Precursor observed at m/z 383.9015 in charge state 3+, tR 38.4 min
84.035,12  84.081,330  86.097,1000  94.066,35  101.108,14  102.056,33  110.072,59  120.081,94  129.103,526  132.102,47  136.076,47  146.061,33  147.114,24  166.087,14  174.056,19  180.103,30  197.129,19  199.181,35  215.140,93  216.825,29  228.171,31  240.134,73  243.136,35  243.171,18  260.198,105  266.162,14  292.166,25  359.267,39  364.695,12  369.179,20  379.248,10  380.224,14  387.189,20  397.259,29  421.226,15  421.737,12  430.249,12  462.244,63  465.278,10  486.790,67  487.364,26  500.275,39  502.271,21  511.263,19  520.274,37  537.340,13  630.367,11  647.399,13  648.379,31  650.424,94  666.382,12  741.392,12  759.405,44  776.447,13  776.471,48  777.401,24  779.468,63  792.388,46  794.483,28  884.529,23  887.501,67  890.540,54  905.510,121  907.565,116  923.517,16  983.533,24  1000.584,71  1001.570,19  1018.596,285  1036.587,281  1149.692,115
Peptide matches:
* LEKEYKVKI - very strong
Molecular formula: C54H92N12O15
Calculated mass: 1148.6805 Da
Error: +1.9 ppm
Bond coverage: 7 of 8
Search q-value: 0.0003
Observed mass: 1148.683 Da
Order not shown by the fragments: L1-E2
Annotated peaks:
- imm. K-NH3, 84.081
- imm. L/I, 86.097
- imm. K, 101.108
- imm. E, 102.056
- y(1), 132.102
- imm. Y, 136.076
- a(2), 215.140
- KV internal, 228.171
- b(2), 243.136
- y(2)-NH3, 243.171
- y(2), 260.198
- YK internal, 292.166
- y(3), 359.267
- EKE-H2O internal, 369.179
- EKE internal, 387.189
- y(4), 487.364
- b(4), 500.275
- y(5), 650.424
- y(6), 779.468
- y(7)-NH3, 890.540
- y(7), 907.565
- b(8)-H2O, 1000.584
- b(8)-NH3, 1001.570
- b(8), 1018.596
- parent, 1149.692

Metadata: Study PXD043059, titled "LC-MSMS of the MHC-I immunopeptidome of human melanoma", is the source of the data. Species: Homo sapiens. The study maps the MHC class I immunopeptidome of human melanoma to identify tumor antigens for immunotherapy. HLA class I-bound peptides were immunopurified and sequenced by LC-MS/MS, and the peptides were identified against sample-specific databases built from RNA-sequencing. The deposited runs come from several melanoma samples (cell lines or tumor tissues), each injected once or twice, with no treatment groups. Conditions of this sample: extract: MHC class I immunoprecipitated peptides. The peptides under study were measured in the absence of a protease digestion step. Acquisition instrument: orbitrap.